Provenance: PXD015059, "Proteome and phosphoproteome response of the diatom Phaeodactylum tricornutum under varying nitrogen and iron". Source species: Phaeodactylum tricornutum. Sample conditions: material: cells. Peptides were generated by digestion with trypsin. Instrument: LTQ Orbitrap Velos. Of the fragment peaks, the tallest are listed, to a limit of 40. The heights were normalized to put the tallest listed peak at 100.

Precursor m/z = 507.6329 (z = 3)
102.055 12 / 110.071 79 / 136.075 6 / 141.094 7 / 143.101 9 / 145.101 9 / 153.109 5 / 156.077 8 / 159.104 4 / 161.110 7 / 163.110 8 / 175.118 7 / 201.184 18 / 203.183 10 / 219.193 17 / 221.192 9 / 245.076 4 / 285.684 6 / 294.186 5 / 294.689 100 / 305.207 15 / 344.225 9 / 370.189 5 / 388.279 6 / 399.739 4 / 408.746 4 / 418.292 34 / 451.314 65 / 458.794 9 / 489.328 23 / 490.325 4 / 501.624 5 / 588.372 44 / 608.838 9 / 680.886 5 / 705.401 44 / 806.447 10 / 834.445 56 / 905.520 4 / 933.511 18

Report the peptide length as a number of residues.
Residue count: 8.

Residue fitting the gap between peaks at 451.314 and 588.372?
For a gap of 137.058, the match is histidine (H), with residue mass 137.059.

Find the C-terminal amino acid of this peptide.
Lysine (K).

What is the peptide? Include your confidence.
(itraq8)-LATDEVHK(itraq8)
Reliability: almost certain
Other contenders: none

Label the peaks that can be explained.
imm E = 102.055; imm H = 110.071; int DE = 245.076; y(2)^2 = 294.689; y(3)^2 = 344.225; y(4)-H2O^2 = 399.739; y(4)^2 = 408.746; b(1) = 418.292; y(1) = 451.314; b(2) = 489.328; parent-H2O^3 = 501.624; y(2) = 588.372; b(4) = 705.401; a(5) = 806.447; b(5) = 834.445; a(6) = 905.520; b(6) = 933.511

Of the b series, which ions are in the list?
b1, b2, b4, b5 and b6.

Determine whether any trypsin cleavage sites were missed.
It has none.

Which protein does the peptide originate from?
50S ribosomal protein L10 (PTTT1_LOCUS21733, A0A8J9X294), residues 175 to 182.